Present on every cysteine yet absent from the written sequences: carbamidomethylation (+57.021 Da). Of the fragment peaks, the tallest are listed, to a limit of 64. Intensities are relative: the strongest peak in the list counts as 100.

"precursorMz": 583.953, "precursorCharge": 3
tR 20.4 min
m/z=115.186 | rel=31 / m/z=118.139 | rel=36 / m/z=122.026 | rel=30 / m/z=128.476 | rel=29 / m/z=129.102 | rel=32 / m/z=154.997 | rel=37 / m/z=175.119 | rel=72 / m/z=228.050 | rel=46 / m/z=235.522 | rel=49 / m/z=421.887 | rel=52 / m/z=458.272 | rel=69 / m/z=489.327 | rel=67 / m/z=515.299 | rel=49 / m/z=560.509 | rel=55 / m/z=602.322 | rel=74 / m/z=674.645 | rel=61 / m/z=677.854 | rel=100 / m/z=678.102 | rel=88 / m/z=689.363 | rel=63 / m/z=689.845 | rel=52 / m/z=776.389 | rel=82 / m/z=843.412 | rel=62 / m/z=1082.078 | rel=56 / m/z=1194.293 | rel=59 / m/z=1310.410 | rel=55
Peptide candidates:
1) LKQSQEEMSSSGPSVR 90%
Elemental formula: C70H120N22O28S; Monoisotopic mass: 1748.8363 Da; Explained intensity: 34%; Backbone bonds with an ion: 7 of 15; Protein: Serine/threonine-protein kinase Nek4 (NEK4, P51957); Position in protein: 621-636; Species: Homo sapiens; Residues the ladder does not order: L1-E7, P13-V15
Peak annotations: 175.119 = y1, 458.272 = y4, 515.299 = y5, 602.322 = y6, 689.363 = y7, 776.389 = y8, 843.412 = b7

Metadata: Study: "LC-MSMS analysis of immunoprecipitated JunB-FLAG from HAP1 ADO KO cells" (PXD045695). The sample comes from Homo sapiens. Experimental condition: strain: HAP1; material: cells; genotype: ADO knockout, transfected with JUNB-FLAG plasmid; health: chronic myelogenous leukemia derived cell line; treatment: non-targeting control siRNA; dose: 25 nM siRNA; medium: IMDM; extract: JUNB-FLAG immunoprecipitation (Flag-Trap), Arg-C digest. Mass spectrometer: Orbitrap Eclipse. Fragmentation method: HCD.